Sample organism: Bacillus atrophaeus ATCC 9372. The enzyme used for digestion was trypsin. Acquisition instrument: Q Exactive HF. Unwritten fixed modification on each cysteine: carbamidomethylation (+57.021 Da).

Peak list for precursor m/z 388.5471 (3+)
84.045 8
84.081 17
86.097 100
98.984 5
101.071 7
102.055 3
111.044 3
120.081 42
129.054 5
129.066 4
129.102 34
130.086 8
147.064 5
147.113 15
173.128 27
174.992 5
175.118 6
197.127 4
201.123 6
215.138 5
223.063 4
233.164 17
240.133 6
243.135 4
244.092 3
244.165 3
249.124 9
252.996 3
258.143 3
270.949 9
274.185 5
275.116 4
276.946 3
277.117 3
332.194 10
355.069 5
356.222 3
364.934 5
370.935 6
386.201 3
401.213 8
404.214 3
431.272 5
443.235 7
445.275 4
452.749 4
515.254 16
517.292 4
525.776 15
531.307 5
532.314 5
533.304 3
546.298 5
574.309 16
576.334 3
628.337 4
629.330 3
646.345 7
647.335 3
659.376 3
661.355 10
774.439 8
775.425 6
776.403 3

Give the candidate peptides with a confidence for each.
  IFEKEIQEK [99%]

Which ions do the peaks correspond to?
- imm(E-H2O), 84.045
- imm(K-NH3), 84.081
- imm(L/I), 86.097
- imm(Q), 101.071
- imm(E), 102.055
- imm(F), 120.081
- y1-H2O, 129.102
- y1-NH3, 130.086
- y1, 147.113
- internal-EI-CO, 215.138
- a2, 233.164
- internal-EI, 243.135
- internal-FE-CO, 249.124
- y2-H2O, 258.143
- internal-FE, 277.117
- y3-H2O, 386.201
- y3, 404.214
- y7-H2O++, 443.235
- y4, 517.292
- y8++, 525.776
- y5-H2O, 628.337
- b5-H2O, 629.330
- y5, 646.345
- b5, 647.335
- y6, 774.439

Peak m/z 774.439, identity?
m/z 774.439 represents y6, namely the last 6 residues (KEIQEK), charge 1+.

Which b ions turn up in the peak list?
b5.

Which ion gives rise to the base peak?
m/z 86.097, ion imm(L/I), the immonium ion of leucine or isoleucine.

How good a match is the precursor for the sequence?
Theory gives m/z 388.5484; the error is then -3.4 ppm.